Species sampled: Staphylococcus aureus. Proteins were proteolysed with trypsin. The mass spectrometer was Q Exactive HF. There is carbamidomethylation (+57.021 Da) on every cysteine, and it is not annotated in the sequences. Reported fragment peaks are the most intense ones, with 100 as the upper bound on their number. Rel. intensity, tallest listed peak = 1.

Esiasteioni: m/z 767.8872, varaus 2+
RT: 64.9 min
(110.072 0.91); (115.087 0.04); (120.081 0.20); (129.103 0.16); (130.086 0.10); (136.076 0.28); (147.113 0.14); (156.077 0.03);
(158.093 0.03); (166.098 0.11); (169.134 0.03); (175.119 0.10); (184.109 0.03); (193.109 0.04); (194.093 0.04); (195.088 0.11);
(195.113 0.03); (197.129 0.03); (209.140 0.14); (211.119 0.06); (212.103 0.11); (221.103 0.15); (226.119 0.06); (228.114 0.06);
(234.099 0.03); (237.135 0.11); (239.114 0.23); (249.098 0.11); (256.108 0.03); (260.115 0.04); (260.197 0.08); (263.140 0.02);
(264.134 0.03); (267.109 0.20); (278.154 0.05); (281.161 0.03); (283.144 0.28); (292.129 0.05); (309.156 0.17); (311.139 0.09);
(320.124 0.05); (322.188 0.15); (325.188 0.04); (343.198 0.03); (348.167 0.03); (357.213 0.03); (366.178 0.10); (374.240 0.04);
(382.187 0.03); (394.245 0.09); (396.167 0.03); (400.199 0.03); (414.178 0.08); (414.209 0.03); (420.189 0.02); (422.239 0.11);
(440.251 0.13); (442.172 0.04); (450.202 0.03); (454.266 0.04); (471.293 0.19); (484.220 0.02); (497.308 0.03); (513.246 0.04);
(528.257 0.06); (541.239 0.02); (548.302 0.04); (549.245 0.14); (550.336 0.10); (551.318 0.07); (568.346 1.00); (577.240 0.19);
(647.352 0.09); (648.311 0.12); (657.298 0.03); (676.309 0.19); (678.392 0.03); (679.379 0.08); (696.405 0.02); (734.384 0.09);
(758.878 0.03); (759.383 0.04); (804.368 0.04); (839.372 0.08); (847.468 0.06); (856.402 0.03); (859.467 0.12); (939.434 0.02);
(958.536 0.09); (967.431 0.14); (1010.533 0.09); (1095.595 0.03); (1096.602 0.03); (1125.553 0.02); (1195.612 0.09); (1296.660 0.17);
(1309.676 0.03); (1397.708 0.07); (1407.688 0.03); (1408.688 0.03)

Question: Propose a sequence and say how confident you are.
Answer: YFEHVYQPPNLK - 99%

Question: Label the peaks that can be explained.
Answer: 568.346 y5 | 110.072 imm(H) | 136.076 imm(Y) | 283.144 a2 | 120.081 imm(F) | 267.109 int. EH | 577.240 b4 | 676.309 b5 | 471.293 y4 | 309.156 int. PPN | 129.103 y1-H2O | 967.431 b7 | 147.113 y1 | 549.245 a4 | 209.140 int. HV-CO | 859.467 y7 | 648.311 a5 | 249.098 int. EH-H2O | 212.103 int. PN | 237.135 int. HV | 422.239 int. PPNL | 366.178 int. EHV | 130.086 y1-NH3 | 958.536 y8 | 311.139 b2 | 679.379 y6-NH3 | 839.372 b6 | 260.197 y2 | 414.178 int. FEH | 551.318 y5-NH3 | 528.257 int. HVYQ | 226.119 int. QP | 292.129 int. YQ | 374.240 y3 | 513.246 int. FEHV | 548.302 y9++ | 454.266 y4-NH3 | 759.383 precursor-NH3++ | 325.188 int. PNL | 348.167 int. EHV-H2O | 184.109 int. PN-CO | 758.878 precursor-H2O++ | 357.213 y3-NH3 | 195.113 int. PP | 1096.602 y9 M+1 | 400.199 int. HVY | 1095.595 y9 | 264.134 int. YQ-CO | 396.167 int. FEH-H2O | 420.189 b6++ | 696.405 y6 | 939.434 a7 | 484.220 b7++ | 263.140 int. VY
Likely co-fragmented peptide: HTTGQYLSPVEFR, 2+, precursor 767.89. Ions: 175.119 y1 | 239.114 b2 | 322.188 y2 | 647.352 y5 | 734.384 y6 | 847.468 y7 | 1010.533 y8 | 1195.612 y10 | 1296.660 y11 | 1397.708 y12